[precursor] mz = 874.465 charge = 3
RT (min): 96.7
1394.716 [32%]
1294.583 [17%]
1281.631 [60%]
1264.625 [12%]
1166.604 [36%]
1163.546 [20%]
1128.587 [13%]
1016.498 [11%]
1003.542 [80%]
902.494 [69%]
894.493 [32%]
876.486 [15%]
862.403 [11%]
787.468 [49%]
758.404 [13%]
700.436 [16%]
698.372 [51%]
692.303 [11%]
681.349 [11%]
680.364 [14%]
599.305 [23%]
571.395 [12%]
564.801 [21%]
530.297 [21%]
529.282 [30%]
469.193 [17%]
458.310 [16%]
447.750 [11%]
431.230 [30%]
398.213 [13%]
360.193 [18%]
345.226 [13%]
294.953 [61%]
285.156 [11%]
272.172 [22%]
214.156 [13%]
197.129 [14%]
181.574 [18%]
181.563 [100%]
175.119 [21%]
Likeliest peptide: QIEDLVPVYAVLDYTNSEIIK(carb)R, probability 40%
Neutral mass: 2620.373 Da
Peak assignments: 175.12 is y1, 197.13 is int. VP, 214.16 is a2, 469.19 is b4-NH3, 530.30 is int. PVYAV, 599.31 is b5, 680.36 is b6-H2O, 681.35 is b6-NH3, 698.37 is b6, 876.49 is b8-H2O, 894.49 is b8, 902.49 is y7, 1003.54 is y8, 1128.59 is b10, 1166.60 is y9, 1264.63 is y10-NH3, 1281.63 is y10, 1394.72 is y11

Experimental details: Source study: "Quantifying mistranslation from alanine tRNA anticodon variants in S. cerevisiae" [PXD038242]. Sample origin: Saccharomyces cerevisiae. The digesting enzyme was trypsin. Spectra were recorded on Orbitrap Eclipse using HCD fragmentation.